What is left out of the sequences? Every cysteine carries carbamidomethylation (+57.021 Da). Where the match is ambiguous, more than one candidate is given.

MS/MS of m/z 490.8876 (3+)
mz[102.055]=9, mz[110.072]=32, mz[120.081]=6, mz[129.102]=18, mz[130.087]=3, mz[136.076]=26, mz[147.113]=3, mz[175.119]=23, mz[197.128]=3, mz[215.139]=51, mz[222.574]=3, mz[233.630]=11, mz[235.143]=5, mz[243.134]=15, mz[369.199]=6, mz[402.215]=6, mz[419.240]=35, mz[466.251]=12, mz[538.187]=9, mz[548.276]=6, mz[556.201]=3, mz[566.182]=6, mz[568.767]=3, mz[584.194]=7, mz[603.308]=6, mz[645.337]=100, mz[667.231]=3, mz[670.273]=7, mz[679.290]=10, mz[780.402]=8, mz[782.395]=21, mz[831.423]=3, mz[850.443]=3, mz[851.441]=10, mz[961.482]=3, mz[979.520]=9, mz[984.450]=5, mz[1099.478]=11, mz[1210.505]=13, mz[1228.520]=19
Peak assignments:
  175.119 y1
  419.240 y3
  548.276 y4
  645.337 y5
  782.395 y6
  984.450 y8
  1099.478 y9
  1228.520 y10
  679.290 y11++
  243.134 b2
  402.215 y3-NH3
  1210.505 y10-H2O
  670.273 y11-H2O++
  215.139 a2
  102.055 imm(E)
  110.072 imm(H)
  120.081 imm(F)
Likeliest peptide: LEEDSDHPEPFR [very high, 99%]
PTMs: none; Formula: C63H91N17O24; Calculated monoisotopic mass: 1469.6423 Da; Error: -0.9 ppm; Intensity explained: 69%; Bonds covered: 9 of 11; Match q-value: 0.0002; Measured neutral mass: 1469.641 Da; Residues the ladder does not order: S5-D6, P10-F11

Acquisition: The sample was taken from Verticillium dahliae JR2. The sample: strain: JR2; material: mycelium; medium: simulated xylem medium; time: 2 days; extract: GFP pull-down eluate. Proteins were cut into peptides with trypsin. Measured on Q Exactive HF. These are deconvoluted peaks, so an ion of higher charge, the precursor included, can appear at its 1+ m/z.